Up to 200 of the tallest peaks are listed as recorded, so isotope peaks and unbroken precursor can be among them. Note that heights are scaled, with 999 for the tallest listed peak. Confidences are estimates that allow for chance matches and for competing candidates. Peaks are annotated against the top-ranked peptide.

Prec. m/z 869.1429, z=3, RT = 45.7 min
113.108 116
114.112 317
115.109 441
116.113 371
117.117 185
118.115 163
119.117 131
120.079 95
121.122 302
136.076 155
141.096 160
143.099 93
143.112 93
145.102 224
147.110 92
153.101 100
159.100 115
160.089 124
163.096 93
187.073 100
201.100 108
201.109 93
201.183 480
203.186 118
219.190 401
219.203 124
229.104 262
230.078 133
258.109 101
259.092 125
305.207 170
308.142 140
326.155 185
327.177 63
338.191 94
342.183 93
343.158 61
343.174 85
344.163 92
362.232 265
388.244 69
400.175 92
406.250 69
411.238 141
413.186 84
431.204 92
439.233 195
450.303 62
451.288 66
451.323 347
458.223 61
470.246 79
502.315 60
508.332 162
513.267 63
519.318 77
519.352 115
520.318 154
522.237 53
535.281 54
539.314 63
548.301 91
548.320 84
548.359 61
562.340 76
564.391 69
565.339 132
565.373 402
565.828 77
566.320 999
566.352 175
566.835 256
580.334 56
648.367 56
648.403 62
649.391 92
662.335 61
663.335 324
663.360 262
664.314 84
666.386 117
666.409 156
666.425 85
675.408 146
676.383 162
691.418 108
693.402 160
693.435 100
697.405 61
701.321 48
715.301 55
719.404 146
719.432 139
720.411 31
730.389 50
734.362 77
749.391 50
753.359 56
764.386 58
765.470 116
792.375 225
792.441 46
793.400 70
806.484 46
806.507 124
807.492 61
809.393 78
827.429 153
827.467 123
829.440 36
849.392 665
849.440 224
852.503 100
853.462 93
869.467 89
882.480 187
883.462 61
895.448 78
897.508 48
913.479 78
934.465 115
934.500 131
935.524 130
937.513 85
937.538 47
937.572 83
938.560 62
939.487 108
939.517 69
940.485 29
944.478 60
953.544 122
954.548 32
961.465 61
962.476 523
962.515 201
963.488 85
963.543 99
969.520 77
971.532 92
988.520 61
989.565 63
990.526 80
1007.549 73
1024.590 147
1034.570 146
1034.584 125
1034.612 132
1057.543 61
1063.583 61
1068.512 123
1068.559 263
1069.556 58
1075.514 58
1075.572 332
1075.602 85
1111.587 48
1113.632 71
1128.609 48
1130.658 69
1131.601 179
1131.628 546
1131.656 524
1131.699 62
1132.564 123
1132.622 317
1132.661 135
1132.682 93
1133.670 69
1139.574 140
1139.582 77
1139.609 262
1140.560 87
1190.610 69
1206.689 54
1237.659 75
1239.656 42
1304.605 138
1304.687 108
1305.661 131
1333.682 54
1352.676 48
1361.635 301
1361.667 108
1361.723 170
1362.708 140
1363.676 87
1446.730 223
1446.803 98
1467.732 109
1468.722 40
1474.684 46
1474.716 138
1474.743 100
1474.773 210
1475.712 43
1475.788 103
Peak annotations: 566.320 is y8 2+; 849.392 is b5; 1131.656 is y8; 962.476 is b6; 115.109 is tag reporter; 116.113 is tag reporter; 451.323 is y1; 1075.572 is b7; 663.335 is b3; 114.112 is tag reporter; 121.122 is tag reporter; 362.232 is b1; 792.375 is b4; 439.233 is int IPPM; 117.117 is tag reporter; 118.115 is tag reporter; 508.332 is y2; 676.383 is y4-NH3; 693.402 is y4; 520.318 is a2; 675.408 is y4-H2O; 119.117 is tag reporter; 1034.584 is y7; 806.507 is y5; 1132.564 is b8; 113.108 is tag reporter; 1361.667 is b11; 1474.743 is b12; 342.183 is int PML; 548.301 is b2; 963.488 is b6 M+1; 343.158 is int LGGD; 1057.543 is b7-H2O; 944.478 is b6-H2O; 764.386 is a4; 937.538 is y6
ID: [iTRAQ8plex]-GWDEGILGGDGIPPMLQGGK[iTRAQ8plex]
Match confidence: very strong, 99%
Modified residues: an iTRAQ 8-plex tag on the N-terminus and an iTRAQ 8-plex tag on K20
Formula: C102[13C]14H185N29[15N]2O34S
Monoisotopic mass: 2604.3831 Da
Bonds covered: 16 of 19
Observed mass: 2604.407 Da
Stretches of unproven order: G9-G11, Q17-G18
Further peaks fit a co-eluting peptide: [iTRAQ8plex]-TIEAYGEAVNDLATSVSQK[iTRAQ8plex] (3+, m/z 868.81): 666.409 is y3; 765.470 is y4; 852.503 is y5; 882.480 is b5; 953.544 is y6; 1024.590 is y7; 1139.582 is b8

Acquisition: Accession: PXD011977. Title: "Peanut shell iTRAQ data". organism=Arachis hypogaea. Sample details: run type: fraction series; material: shell; extract: high-pH reversed-phase peptide fraction; itraq channels: mixed treatment conditions. Digestion: trypsin. The instrument in this experiment was TripleTOF 5600.